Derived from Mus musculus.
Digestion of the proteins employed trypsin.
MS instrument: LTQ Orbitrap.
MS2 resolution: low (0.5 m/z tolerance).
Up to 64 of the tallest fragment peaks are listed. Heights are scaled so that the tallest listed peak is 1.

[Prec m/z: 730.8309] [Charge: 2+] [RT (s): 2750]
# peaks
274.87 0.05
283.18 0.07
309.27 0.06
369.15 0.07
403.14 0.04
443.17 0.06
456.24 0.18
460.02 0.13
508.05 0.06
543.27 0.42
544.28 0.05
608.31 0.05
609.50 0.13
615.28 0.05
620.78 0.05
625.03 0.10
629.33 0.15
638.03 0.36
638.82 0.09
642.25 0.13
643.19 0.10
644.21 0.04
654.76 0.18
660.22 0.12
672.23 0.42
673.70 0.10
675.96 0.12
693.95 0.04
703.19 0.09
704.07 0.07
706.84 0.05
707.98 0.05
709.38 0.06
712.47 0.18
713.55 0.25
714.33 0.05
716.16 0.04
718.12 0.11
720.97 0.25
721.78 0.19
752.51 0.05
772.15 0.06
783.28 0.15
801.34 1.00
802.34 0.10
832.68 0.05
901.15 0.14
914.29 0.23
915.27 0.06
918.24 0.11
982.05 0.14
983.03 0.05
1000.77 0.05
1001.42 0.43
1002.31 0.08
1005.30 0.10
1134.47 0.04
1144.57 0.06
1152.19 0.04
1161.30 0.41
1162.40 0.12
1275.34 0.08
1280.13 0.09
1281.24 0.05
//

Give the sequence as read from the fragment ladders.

A precursor at m/z 730.8309 with charge 2+ means a neutral mass of 1459.647 Da.

The y series goes from the C-terminus, and its starting value is water plus a proton (19.018):
y? 309.27: +290.25 = a gap that this step does not resolve
y? 456.24: +146.97 = F
y? 543.27: +87.03 = S
y? 672.23: +128.96 = E
y? 801.34: +129.11 = E
y? 914.29: +112.95 = L/I
y? 1001.42: +87.13 = S
y? 1161.30: +159.88 = C(+57.02)
y? 1275.34: +114.04 = N
Subtracting the last y ion from MH+: 185.31 = tentatively A + N, or G + K/Q, order unknown

b ions in order from the N-terminus, measured from a proton (1.007):
b? 460.02: +459.01 = a gap that this step does not resolve
b? 660.22: +200.20 = tentatively A + E, or L/I + S, or T + V, order unknown
b? 918.24: +258.02 = perhaps E + E
b? 1005.30: +87.06 = S
From the last b ion up to MH+ less water: 437.34 = a gap that this step does not resolve

That gives [gap 185.31]NC(cam)SLEESF[gap 290.25]; these steps do not settle the rest. Leu and Ile weigh the same, so both are written L.

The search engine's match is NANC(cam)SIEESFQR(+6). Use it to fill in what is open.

The gap of 185.31 is NA, calculated 185.080.
The gap of 290.25 is QR(+6), calculated 290.180.
Calculated mass 1459.646 Da; observed 1459.647 Da.

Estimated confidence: confident
Explained peaks: 309.27 y(2)+, 443.17 b(4)-NH3+, 456.24 y(3)+, 460.02 b(4)+, 543.27 y(4)+, 544.28 y(4)+ 13C, 629.33 y(10)-H2O++, 638.03 y(10)++, 642.25 b(6)-H2O+, 660.22 b(6)+, 672.23 y(5)+, 673.70 y(11)++, 772.15 b(7)-NH3+, 783.28 y(6)-H2O+, 801.34 y(6)+, 802.34 y(6)+ 13C, 914.29 y(7)+, 915.27 y(7)+ 13C, 918.24 b(8)+, 1001.42 y(8)+, 1002.31 y(8)+ 13C, 1005.30 b(9)+, 1134.47 b(10)-H2O+, 1161.30 y(9)+, 1162.40 y(9)+ 13C, 1275.34 y(10)+